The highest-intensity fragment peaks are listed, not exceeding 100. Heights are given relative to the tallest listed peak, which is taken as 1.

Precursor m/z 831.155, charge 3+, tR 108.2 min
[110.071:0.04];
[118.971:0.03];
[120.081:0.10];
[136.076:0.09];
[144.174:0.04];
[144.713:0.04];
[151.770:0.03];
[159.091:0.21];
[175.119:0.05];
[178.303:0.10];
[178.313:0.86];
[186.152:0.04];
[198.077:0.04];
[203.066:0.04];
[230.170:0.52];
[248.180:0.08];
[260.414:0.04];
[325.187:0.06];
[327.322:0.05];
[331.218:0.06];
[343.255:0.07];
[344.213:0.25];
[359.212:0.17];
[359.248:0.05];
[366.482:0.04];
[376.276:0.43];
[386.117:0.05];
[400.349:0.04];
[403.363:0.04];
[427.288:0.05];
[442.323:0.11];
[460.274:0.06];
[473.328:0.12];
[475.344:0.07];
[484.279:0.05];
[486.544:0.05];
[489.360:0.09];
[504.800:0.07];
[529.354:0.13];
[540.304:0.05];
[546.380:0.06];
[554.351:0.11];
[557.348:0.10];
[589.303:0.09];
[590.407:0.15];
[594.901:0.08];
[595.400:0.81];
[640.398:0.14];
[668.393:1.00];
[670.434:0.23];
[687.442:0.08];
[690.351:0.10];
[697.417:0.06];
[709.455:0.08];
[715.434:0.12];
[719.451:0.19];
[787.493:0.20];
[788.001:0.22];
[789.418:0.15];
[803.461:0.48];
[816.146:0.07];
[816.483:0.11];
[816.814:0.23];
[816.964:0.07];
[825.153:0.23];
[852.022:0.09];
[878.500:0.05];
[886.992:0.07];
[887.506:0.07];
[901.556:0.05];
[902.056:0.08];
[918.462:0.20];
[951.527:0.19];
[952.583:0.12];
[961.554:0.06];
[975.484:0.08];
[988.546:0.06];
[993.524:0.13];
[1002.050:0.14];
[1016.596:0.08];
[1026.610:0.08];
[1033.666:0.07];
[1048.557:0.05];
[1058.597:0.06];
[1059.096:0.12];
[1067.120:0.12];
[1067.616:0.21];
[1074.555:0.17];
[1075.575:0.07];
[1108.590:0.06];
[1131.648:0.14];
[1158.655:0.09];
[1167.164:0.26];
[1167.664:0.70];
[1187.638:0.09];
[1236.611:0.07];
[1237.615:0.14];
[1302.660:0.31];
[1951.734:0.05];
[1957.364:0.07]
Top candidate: [TMT6plex]-ETETVEGVIDK[TMT6plex]IETLK[TMT6plex] [99%]
Modifications: a TMT 6/10/11-plex tag on the N-terminus, a TMT 6/10/11-plex tag on K11 and a TMT 6/10/11-plex tag on K16 | Formula: C102[13C]12H194N21[15N]3O36 | Monoisotopic mass: 2490.4401 Da | Matched intensity: 40% | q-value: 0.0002 | Residues the ladder does not order: K11-I12
Assignments: cleaved tag = 230.17 | a1 = 331.22 | b1 = 359.21 | y1-NH3 = 359.25 | y1 = 376.28 | y2 = 489.36 | b3 = 589.30 | y3 = 590.41 | y6(2+) = 595.40 | b4 = 690.35 | y8(2+) = 709.46 | y4 = 719.45 | y10(2+) = 787.49 | y10(2+) M+1 = 788.00 | b5 = 789.42 | parent-H2O(3+) = 825.15 | y11(2+) = 852.02 | b12-NH3(2+) = 878.50 | y12(2+) = 901.56 | y12(2+) M+1 = 902.06 | b6 = 918.46 | b13(2+) = 951.53 | b7 = 975.48 | b14(2+) = 1002.05 | y14(2+) = 1016.60 | b15(2+) = 1058.60 | b15(2+) M+1 = 1059.10 | y15(2+) = 1067.12 | y15(2+) M+1 = 1067.62 | b8 = 1074.56 | b9 = 1187.64 | b10 = 1302.66

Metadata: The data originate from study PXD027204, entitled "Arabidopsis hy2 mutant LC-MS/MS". The material is from Arabidopsis thaliana. Recorded for this sample: strain: Col-4; material: seedlings; genotype: wild type; medium: half-strength Murashige and Skoog, 1% sucrose, agar; fraction: 5. Proteins were proteolysed with trypsin. These are HCD spectra acquired on Orbitrap Fusion Lumos.